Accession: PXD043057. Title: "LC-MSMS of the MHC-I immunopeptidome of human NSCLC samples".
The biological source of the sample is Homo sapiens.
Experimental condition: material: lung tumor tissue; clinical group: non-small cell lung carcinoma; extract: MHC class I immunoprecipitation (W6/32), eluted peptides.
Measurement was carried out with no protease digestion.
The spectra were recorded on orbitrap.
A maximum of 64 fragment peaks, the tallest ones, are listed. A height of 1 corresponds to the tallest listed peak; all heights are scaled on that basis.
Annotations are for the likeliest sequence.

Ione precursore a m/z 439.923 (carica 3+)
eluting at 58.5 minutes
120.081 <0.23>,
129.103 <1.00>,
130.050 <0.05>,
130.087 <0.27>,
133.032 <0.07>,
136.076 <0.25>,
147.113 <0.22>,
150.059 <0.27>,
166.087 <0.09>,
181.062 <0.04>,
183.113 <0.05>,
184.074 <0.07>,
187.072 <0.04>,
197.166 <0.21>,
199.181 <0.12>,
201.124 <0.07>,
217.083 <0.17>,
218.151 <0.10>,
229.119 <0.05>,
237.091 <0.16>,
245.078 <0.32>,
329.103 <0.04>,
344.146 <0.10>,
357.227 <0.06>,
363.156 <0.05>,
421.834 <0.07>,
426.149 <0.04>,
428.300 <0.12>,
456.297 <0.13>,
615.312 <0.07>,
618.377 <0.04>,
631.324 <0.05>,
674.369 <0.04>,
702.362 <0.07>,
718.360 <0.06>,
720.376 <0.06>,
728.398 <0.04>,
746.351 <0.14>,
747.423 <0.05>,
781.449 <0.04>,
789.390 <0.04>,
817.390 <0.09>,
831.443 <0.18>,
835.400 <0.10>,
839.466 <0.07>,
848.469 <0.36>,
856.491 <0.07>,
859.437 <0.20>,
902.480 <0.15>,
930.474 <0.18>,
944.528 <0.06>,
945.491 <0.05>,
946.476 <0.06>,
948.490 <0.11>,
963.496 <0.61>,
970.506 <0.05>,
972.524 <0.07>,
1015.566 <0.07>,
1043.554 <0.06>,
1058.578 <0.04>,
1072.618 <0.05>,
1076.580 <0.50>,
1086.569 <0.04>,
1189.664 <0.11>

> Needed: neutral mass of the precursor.
A neutral mass of 1316.747 Da follows from (m/z − 1.00728) × 3.

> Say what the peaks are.
147.113 is y1, 218.151 is y2, 618.377 is y5, 747.423 is y6, 848.469 is y7, 963.496 is y8, 1076.580 is y9, 1189.664 is y10, 856.491 is b7, 129.103 is y1-18, 130.087 is y1-17, 201.124 is y2-17, 831.443 is y7-17, 945.491 is y8-18, 946.476 is y8-17, 1058.578 is y9-18, 839.466 is b7-17, 970.506 is b8-17

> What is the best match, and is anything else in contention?
KILDTERMLAK - high, 99%